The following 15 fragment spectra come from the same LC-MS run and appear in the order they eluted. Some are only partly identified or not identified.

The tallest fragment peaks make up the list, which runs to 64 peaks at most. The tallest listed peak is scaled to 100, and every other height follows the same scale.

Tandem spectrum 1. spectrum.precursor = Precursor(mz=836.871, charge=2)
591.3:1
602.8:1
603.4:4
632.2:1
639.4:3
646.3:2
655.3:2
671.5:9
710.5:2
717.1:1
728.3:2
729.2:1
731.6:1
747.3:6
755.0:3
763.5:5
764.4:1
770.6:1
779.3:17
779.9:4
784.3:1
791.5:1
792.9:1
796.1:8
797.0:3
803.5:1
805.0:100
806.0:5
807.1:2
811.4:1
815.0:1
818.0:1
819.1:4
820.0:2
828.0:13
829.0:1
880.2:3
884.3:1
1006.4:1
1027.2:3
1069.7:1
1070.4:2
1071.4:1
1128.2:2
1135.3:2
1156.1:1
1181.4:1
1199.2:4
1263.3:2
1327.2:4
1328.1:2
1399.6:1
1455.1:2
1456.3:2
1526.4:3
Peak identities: 1070.4 y9; 671.5 y11^2 +RD; 779.3 y13^2 +TD; 880.2 b7; 1027.2 b8 +M(+15.99); 1128.2 b9 +T; 1199.2 b10 +A; 1327.2 b11 +Q; 1526.4 b13 +QA; 828.0 parent-18^2; 1071.4 y9 M+1; 1328.1 b11 M+1
Assignment: DTDRDNYM(+15.99)TAQQAK
Match confidence: 99%
Chemical formula: C66H105N21O28S
Bond coverage: 9 of 13
Stretches of unproven order: T2-D3, R4-D5, N6-Y7, Q12-A13

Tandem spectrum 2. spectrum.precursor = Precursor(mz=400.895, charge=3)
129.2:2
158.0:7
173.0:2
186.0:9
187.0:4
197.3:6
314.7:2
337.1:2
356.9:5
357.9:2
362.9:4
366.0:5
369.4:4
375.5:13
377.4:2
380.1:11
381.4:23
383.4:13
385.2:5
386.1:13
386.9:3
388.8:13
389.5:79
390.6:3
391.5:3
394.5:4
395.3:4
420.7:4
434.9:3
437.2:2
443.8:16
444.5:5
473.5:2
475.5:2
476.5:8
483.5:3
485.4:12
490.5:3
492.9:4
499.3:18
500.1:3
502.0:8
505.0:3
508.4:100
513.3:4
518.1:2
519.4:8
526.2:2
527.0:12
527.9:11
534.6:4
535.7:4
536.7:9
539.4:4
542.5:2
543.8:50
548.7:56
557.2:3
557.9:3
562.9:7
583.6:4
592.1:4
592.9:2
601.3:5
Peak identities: 386.1 y7^2; 443.8 y8^2 +D; 508.4 y9^2 +E; 543.8 y10^2 +A; 186.0 b2 +NA; 499.3 b9^2 or y9-18^2
Assignment: NAEDVAKLRGK
Match confidence: 99%
Chemical formula: C50H89N17O17
Bond coverage: 4 of 10
Stretches of unproven order: V5-K11

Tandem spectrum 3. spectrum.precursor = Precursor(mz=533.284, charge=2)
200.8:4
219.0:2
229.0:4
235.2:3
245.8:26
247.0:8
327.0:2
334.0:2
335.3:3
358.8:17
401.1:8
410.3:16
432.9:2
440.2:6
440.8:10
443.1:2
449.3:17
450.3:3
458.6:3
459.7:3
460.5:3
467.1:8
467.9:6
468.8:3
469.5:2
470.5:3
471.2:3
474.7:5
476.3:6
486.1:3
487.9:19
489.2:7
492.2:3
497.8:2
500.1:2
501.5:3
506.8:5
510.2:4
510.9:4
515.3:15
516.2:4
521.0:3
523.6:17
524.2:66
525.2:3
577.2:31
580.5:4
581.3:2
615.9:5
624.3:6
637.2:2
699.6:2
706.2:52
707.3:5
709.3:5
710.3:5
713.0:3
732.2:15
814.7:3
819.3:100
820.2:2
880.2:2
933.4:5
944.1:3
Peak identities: no assignments
Assignment: no confident match

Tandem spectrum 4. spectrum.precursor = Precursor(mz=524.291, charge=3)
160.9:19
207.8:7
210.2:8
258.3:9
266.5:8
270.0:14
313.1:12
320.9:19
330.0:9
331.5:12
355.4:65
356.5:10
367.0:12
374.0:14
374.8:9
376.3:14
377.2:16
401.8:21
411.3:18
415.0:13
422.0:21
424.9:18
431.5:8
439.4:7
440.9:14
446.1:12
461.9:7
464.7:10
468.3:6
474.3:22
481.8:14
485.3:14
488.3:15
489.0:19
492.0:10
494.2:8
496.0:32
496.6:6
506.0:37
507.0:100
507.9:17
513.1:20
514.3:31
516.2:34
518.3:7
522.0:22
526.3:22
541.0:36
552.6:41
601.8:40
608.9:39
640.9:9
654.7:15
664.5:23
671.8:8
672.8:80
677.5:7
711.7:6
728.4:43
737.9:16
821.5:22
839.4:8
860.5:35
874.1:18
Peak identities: 367.0 y7^2; 860.5 y8 +K; 552.6 y11^2 +TAA; 608.9 y12^2 +I; 672.8 y13^2 +Q; 737.9 y14^2 +E; 355.4 b3 +PEQ; 468.3 b4 +I; 839.4 b8; 485.3 y4-18; 518.3 parent-18^3; 356.5 b3 M+1
Assignment: PEQITAAKASAQTVR
Match confidence: 95%
Chemical formula: C66H115N21O23
Bond coverage: 6 of 14
Stretches of unproven order: T5-A7, A9-R15

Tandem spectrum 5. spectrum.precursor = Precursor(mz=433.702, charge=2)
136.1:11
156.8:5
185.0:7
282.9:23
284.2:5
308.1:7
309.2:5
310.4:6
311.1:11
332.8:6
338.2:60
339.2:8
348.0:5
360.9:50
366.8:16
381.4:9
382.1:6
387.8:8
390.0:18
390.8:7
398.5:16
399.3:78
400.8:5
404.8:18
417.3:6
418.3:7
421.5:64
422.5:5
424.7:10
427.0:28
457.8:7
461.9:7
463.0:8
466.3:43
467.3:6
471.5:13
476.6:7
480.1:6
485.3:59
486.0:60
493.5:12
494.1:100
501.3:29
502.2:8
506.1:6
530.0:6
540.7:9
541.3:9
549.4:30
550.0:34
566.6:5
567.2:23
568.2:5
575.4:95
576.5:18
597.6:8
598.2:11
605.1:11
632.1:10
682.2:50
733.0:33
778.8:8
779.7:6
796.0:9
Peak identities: 360.9 y3 +VQD; 461.9 y4 +T; 575.4 y5 +I; 632.1 y6 +G; 404.8 b4; 506.1 b5 +T; 605.1 b6 +V; 733.0 b7 +Q; 424.7 parent-18^2; 576.5 y5 M+1
Assignment: SM(+15.99)GITVQD
Match confidence: 90%
Chemical formula: C34H59N9O15S
Bond coverage: 6 of 7
Stretches of unproven order: S1-M2

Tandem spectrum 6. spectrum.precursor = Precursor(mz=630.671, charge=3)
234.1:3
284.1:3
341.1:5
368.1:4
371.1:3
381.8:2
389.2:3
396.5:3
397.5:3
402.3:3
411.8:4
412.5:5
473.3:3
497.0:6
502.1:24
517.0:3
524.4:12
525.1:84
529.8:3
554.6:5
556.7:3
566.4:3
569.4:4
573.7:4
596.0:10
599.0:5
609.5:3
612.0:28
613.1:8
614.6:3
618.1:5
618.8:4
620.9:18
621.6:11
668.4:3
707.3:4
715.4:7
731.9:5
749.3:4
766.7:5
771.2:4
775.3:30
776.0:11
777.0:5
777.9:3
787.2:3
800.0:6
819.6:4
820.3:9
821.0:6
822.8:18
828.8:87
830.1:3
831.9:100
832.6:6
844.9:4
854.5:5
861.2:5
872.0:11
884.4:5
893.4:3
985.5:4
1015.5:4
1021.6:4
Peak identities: 234.1 y2 +SK; 731.9 y12^2; 775.3 y13^2 +S; 831.9 y14^2 +L; 341.1 b3 +NLL; 854.5 b8; 828.8 b14^2; 822.8 y14-18^2; 820.3 b14-18^2 or b14-17^2
Assignment: NLLSQQGIM(+15.99)KKFHDSK
Match confidence: 85%
Other contenders: NLLSQQGIMKKFH(+15.99)DSK 10%
The peaks do not settle the modification site.
Chemical formula: C82H136N24O25S
Bond coverage: 5 of 15
Stretches of unproven order: N1-L2, Q5-I8, M9-D14, S15-K16

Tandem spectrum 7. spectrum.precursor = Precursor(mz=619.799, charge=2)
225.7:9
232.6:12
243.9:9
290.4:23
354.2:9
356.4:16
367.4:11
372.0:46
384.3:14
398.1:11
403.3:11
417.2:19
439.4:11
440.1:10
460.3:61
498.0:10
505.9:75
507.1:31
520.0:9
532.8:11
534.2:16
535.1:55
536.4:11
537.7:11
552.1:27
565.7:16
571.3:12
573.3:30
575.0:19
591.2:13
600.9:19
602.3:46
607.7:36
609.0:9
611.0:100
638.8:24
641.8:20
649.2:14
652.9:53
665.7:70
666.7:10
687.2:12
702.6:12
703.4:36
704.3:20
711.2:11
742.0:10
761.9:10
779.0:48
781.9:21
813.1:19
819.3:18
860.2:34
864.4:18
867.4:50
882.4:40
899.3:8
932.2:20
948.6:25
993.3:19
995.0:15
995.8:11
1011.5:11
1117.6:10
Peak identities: 403.3 y3 +LDR; 460.3 y4 +G; 573.3 y5 +L; 867.4 y7 +YM; 243.9 b2 +NE; 372.0 b3 +Q; 535.1 b4 +Y; 779.0 b6 +ML; 354.2 b3-18; 649.2 b5-17; 819.3 b7-17; 611.0 parent-18^2
Assignment: NEQYMLGLDR
Match confidence: 99%
Chemical formula: C52H83N15O18S
Bond coverage: 6 of 9
Stretches of unproven order: N1-E2, L8-R10

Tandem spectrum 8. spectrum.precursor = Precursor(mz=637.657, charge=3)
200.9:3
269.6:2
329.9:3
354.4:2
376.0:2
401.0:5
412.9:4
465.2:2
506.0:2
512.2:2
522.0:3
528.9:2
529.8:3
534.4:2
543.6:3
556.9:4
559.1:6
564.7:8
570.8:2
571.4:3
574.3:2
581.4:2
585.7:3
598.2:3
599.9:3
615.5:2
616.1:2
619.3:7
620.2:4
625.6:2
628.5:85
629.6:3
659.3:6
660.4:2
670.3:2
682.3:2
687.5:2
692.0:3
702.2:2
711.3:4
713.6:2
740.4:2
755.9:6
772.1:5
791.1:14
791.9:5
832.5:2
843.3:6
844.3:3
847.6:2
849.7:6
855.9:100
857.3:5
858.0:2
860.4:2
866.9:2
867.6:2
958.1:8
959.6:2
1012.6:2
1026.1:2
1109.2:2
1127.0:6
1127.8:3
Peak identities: 598.2 y5; 574.3 y10^2; 682.3 y12^2 +SE; 755.9 y13^2 +M(+15.99); 791.1 y14^2 +A; 855.9 y15^2 +E; 200.9 b2 +SI; 329.9 b3 +E; 401.0 b4 +A; 857.3 y7-17
Assignment: SIEAM(+15.99)SEDGTFELLPKK
Match confidence: 90%
Chemical formula: C83H135N19O30S
Bond coverage: 6 of 16
Stretches of unproven order: S1-I2, S6-E7, D8-E12, L13-K17

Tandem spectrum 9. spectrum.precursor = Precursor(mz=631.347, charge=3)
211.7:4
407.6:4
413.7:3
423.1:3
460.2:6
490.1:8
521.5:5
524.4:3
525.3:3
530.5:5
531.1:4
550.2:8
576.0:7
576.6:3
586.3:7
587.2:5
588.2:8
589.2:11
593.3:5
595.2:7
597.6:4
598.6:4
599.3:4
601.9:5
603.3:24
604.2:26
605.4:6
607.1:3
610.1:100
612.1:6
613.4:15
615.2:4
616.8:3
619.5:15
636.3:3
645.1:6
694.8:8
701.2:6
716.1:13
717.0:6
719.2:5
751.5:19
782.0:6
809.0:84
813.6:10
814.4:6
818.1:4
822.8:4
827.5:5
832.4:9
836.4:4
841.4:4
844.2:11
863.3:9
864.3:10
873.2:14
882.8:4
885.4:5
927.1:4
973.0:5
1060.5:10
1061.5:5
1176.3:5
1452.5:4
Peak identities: 490.1 y4; 603.3 y5 +L; 716.1 y6 +I; 844.2 y7 +Q; 1060.5 y9 +SE; 694.8 y12^2 +QSL; 751.5 y13^2 +L; 809.0 y14^2 +D; 719.2 b6; 832.4 b7 +L; 460.2 b8^2 +S; 1176.3 b10 +EQ; 589.2 b10^2; 645.1 b11^2 +I; 822.8 b14^2 +LNK; 586.3 y5-17; 827.5 y7-17; 615.2 b5-17; 701.2 b6-18; 604.2 a5; 873.2 y15^2 or b15^2; 717.0 y6 M+1; 1061.5 y9 M+1
Assignment: M(+15.99)KDLQSLSEQILNKTK
Match confidence: 99%
Chemical formula: C80H142N22O28S
Bond coverage: 11 of 15
Stretches of unproven order: M1-K2, Q5-S6, N13-K14, T15-K16

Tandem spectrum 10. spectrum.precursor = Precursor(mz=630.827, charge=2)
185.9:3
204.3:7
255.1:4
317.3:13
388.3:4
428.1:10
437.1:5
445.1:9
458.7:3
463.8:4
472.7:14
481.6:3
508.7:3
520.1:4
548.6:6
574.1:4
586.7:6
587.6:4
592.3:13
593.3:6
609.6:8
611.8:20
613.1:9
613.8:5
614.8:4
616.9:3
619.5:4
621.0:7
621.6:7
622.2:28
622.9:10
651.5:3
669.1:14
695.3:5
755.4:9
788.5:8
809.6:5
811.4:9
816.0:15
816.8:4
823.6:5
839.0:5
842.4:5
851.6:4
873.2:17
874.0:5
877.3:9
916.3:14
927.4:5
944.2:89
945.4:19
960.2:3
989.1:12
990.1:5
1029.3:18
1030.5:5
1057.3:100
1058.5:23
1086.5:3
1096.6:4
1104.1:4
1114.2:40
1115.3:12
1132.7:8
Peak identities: 317.3 y3 +LGK; 445.1 y5 +GA; 592.3 y6 +F; 755.4 y7 +Y; 842.4 y8 +S; 989.1 y9 +F; 669.1 b5; 816.0 b6 +F; 873.2 b7 +G; 944.2 b8 +A; 472.7 b8^2; 1057.3 b9 +L; 1114.2 b10 +G; 185.9 y2-18; 574.1 y6-18; 255.1 b2-17; 916.3 a8; 1029.3 a9; 428.1 y5-17 or b7-18^2; 593.3 y6 M+1; 945.4 b8 M+1; 990.1 y9 M+1; 1058.5 b9 M+1; 1115.3 b10 M+1
Assignment: RDFSYFGALGK
Match confidence: 99%
Chemical formula: C59H85N15O16
Bond coverage: 9 of 10
Stretches of unproven order: R1-D2

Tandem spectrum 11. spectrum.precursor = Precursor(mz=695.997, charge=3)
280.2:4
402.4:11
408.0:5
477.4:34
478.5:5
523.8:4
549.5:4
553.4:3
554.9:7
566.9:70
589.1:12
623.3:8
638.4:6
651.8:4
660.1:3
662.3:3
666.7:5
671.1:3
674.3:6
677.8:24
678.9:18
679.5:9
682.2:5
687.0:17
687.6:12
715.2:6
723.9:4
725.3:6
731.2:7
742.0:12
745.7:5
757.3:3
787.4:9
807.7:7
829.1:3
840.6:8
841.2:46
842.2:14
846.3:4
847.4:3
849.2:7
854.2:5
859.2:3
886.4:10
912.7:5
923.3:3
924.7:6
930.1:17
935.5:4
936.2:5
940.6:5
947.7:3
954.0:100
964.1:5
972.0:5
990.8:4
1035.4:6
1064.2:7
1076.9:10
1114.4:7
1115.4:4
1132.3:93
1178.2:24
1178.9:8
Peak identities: 849.2 y8; 1035.4 y10 +AD; 1132.3 y11 +P; 566.9 y11^2; 623.3 y12^2 +I; 671.1 b6; 742.0 b7 +A; 841.2 b8 +V; 954.0 b9 +I; 477.4 b9^2; 886.4 b17^2; 660.1 y6-18; 936.2 b9-18; 842.2 b8 M+1
Assignment: M(+15.99)M(+15.99)GDGFAVIPADGNIYSPAK
Match confidence: 90%
Chemical formula: C91H140N22O30S2
Bond coverage: 7 of 19
Stretches of unproven order: M1-F6, A11-D12, G13-S17, P18-K20

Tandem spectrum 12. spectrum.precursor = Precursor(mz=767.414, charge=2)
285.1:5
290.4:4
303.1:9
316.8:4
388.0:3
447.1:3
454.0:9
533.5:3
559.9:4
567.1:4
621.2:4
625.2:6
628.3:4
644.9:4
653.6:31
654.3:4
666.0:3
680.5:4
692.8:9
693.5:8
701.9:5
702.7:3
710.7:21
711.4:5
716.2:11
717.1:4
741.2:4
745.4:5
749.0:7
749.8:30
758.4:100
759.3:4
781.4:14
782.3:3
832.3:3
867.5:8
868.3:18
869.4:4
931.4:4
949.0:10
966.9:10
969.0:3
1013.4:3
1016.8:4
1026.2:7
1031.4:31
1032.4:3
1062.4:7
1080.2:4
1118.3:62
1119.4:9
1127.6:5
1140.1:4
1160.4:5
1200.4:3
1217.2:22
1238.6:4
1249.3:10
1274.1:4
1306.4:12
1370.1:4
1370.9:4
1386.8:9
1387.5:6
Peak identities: 454.0 y4; 567.1 y5 +I; 781.4 y7 +TL; 868.3 y8 +S; 1031.4 y9 +Y; 1118.3 y10 +S; 1249.3 y11 +M; 625.2 y11^2; 1306.4 y12 +G; 653.6 y12^2; 710.7 y13^2 +N; 285.1 b3 +ING; 666.0 b6 +MSY; 1080.2 b10; 1217.2 b11 +H; 1387.5 b13 +GL; 1013.4 y9-18; 949.0 b9-18; 1062.4 b10-18; 1200.4 b11-17; 388.0 a4; 758.4 parent-18^2; 782.3 y7 M+1; 869.4 y8 M+1; 1032.4 y9 M+1; 1119.4 y10 M+1
Assignment: INGMSYSTLIHGLK
Match confidence: 99%
Chemical formula: C68H112N18O20S
Bond coverage: 11 of 13
Stretches of unproven order: T8-L9, G12-L13

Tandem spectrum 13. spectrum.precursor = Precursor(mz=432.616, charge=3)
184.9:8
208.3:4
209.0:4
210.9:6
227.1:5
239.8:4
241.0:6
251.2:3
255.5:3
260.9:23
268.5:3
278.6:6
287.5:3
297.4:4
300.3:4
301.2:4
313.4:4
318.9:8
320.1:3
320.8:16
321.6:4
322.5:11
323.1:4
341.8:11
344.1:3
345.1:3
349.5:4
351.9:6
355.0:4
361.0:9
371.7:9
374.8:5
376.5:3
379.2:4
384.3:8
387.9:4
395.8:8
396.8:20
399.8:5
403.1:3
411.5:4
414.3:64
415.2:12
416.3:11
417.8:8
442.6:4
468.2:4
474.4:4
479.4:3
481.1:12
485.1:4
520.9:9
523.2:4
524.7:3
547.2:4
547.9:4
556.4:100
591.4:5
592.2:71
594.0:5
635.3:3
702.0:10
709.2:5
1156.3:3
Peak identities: no assignments
Assignment: no peptide assigned

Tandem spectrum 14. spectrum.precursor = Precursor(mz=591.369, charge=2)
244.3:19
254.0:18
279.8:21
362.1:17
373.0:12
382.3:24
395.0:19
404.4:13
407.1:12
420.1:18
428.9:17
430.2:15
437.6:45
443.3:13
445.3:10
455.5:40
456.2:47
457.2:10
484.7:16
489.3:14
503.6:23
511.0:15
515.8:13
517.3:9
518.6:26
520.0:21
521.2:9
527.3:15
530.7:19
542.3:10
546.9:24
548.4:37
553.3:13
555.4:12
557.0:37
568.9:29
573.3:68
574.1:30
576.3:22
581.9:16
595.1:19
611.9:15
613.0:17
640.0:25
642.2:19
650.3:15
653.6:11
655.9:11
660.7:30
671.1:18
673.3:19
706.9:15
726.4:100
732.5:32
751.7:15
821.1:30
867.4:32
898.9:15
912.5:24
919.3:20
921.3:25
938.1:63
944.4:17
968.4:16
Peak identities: 542.3 y5; 726.4 y7 +LA; 912.5 y9 +SV; 456.2 b5; 867.4 b9; 457.2 b5 M+1
Assignment: GVISVLANIAPK
Match confidence: 95%
Chemical formula: C54H96N14O15
Bond coverage: 4 of 11
Stretches of unproven order: G1-I3, S4-V5, L6-A7, N8-I9, A10-K12

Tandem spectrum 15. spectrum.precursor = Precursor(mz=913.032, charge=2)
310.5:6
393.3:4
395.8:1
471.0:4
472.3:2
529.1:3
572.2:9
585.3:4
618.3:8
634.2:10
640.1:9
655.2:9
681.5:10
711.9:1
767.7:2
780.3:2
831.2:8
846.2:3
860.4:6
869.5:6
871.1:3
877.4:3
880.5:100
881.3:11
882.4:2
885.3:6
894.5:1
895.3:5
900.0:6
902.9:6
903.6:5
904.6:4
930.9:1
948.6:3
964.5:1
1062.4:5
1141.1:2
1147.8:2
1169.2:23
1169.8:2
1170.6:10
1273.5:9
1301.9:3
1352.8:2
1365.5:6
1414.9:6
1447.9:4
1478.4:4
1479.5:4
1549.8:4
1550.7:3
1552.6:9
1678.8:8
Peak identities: no assignments
Assignment: unidentified

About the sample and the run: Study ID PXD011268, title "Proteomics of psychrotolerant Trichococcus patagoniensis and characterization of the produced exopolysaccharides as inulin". Taxon: Trichococcus patagoniensis. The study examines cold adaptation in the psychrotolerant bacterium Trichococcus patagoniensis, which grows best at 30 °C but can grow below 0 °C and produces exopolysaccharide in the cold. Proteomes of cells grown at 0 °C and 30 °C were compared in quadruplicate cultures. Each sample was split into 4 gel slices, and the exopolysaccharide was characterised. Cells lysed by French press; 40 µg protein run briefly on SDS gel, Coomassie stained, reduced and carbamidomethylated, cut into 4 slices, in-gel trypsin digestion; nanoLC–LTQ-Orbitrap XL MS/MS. Conditions of this sample: strain: DSM 18806T; material: cells; treatment: growth at 0 °C; extract: French press lysate, in-gel tryptic digest; fraction: gel slice d. Proteolysis was carried out with trypsin. For these spectra the fragmentation method was CID. Fragments were measured at unit resolution, so match them within 0.5 m/z.